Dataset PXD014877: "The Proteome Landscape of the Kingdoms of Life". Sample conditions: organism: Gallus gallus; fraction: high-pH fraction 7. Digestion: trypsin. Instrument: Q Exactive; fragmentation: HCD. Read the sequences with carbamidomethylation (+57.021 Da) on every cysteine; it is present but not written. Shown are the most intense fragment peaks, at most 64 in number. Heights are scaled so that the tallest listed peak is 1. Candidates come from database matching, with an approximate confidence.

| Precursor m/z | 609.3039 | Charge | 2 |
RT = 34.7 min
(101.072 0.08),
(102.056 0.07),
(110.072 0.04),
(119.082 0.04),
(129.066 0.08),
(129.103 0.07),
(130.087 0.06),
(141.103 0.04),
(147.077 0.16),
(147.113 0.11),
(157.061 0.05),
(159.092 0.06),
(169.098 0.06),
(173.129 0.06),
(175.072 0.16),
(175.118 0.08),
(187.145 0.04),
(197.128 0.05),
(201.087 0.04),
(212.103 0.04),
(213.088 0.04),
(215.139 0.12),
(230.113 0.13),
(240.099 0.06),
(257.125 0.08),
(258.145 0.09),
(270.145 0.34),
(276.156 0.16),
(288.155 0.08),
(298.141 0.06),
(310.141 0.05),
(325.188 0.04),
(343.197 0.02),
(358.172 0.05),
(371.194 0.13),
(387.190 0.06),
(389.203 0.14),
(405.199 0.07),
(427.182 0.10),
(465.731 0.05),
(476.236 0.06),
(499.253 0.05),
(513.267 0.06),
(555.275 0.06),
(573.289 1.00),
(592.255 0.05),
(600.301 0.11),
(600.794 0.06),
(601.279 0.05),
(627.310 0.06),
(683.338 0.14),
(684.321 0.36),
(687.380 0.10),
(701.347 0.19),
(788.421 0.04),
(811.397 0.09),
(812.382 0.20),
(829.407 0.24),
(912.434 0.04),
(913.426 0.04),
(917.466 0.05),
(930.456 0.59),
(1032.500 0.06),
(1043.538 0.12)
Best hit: SSLTQQPAEEK, 99%
Modifications: none; Chemical formula: C50H84N14O21; Monoisotopic mass: 1216.5935 Da; Matched intensity: 87%; Bond coverage: 9 of 10; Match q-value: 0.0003; Source protein: E3 ubiquitin-protein ligase MYCBP2 (MYCBP2, A0A8V0X3S6); Residues: 3118-3128; Species: Gallus gallus; Residues whose order the peaks leave open: none
Ion assignments: y5 = 573.289, y8 = 930.456, y6-NH3 = 684.321, b3-H2O = 270.145, y7 = 829.407, y7-NH3 = 812.382, y6 = 701.347, a2 = 147.077, b2 = 175.072, y2 = 276.156, b4 = 389.203, y6-H2O = 683.338, b4-H2O = 371.194, internal-TQ = 230.113, y9 = 1043.538, internal-LT = 215.139, y1 = 147.113, precursor-H2O++ = 600.301, internal-PAEE = 427.182, y2-H2O = 258.145, y7-H2O = 811.397, internal-QQ = 257.125, b3 = 288.155, immonium Q = 101.072, y3 = 405.199, y1-H2O = 129.103, immonium E = 102.056, b6-H2O = 627.310, y9-H2O++ = 513.267, precursor-NH3++ = 600.794, y3-H2O = 387.190, y5-H2O = 555.275, internal-PAE = 298.141, internal-PA = 169.098, y4 = 476.236, y1-NH3 = 130.087, internal-TQQ = 358.172, internal-LT-H2O = 197.128, b5-H2O = 499.253, y8++ = 465.731, b2-H2O = 157.061, internal-LTQ-H2O = 325.188, internal-LT-CO = 187.145, internal-PA-CO = 141.103, internal-TQ-H2O = 212.103, y8-NH3 = 913.426, internal-AE = 201.087, internal-LTQ = 343.197